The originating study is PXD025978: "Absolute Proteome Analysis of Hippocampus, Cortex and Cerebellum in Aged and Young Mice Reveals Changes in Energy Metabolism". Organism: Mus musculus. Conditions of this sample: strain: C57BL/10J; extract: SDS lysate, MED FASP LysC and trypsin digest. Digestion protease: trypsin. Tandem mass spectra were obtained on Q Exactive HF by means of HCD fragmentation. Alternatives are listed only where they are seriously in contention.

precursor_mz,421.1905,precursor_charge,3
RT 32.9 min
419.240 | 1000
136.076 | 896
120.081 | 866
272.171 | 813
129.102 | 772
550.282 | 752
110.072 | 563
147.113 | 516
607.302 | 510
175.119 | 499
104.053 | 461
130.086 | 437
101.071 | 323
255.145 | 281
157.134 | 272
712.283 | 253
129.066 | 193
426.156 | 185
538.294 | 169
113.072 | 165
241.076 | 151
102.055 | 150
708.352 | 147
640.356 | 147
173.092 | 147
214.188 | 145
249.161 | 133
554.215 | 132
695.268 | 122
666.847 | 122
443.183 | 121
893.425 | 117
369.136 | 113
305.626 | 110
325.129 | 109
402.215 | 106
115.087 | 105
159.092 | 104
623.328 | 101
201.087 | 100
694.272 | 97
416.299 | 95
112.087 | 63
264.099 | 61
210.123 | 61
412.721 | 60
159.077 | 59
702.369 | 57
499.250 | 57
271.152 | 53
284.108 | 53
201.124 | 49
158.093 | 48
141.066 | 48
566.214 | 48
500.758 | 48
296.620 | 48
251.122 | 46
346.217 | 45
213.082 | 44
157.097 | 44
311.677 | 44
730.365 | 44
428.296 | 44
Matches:
- GACHGQTGMFPR 99%
Modified residues: none
Molecular formula: C52H80N18O15S2
Matched intensity: 57%
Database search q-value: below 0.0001
Taxon: Mus musculus
Order not fixed by the main ion series: G1-A2, C3-H4
Interpreted peaks: a2 = 101.071; Imm-M = 104.053; Imm-H = 110.072; Imm-R-NH3 = 112.087; Imm-F = 120.081; b2 = 129.066; TG-H2O internal = 141.066; y1-NH3 = 158.093; TG internal = 159.077; y1 = 175.119; y3 2+ = 210.123; CH-CO internal = 213.082; CH internal = 241.076; y2-NH3 = 255.145; y2 = 272.171; b4 = 369.136; y3-NH3 = 402.215; y3 = 419.240; b5 = 426.156; y4 = 550.282; b6 = 554.215; y5 = 607.302; b8-H2O = 694.272; y6 = 708.352; b8 = 712.283; y8 = 893.425